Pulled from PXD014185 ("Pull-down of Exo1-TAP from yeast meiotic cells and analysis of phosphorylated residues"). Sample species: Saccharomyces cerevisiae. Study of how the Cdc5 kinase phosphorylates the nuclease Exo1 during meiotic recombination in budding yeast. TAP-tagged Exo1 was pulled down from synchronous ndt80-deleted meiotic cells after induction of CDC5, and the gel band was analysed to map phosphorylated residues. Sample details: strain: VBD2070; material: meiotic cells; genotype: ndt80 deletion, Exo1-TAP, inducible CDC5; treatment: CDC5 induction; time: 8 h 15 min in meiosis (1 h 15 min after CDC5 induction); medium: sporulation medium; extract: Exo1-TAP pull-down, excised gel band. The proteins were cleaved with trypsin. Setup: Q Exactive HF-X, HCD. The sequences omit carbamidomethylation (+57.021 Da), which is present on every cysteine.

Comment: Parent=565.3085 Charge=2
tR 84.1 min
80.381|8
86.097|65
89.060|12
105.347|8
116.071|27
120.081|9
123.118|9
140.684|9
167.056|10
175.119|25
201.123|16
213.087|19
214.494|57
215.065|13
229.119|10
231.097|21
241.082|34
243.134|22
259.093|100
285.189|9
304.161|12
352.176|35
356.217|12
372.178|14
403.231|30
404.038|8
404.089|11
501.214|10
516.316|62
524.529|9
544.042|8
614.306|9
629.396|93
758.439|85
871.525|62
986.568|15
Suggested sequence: (+42.01)-TDLELLVER (90%)
Modifications: acetylation on the N-terminus
Chemical formula: C49H84N12O18
Intensity explained: 76%
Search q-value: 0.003
Protein match: 26S proteasome regulatory subunit RPN1 (RPN1, P38764)
Organism: Saccharomyces cerevisiae
Order taken from the database: none
Labelled peaks:
- imm L/I, 86.097
- a1, 116.071
- y1, 175.119
- internal DL-CO, 201.123
- internal DL, 229.119
- a2, 231.097
- b2-H2O, 241.082
- internal LE, 243.134
- b2, 259.093
- y2, 304.161
- internal LEL, 356.217
- b3, 372.178
- y3, 403.231
- b4, 501.214
- y4, 516.316
- b5, 614.306
- y5, 629.396
- y6, 758.439
- y7, 871.525
- y8, 986.568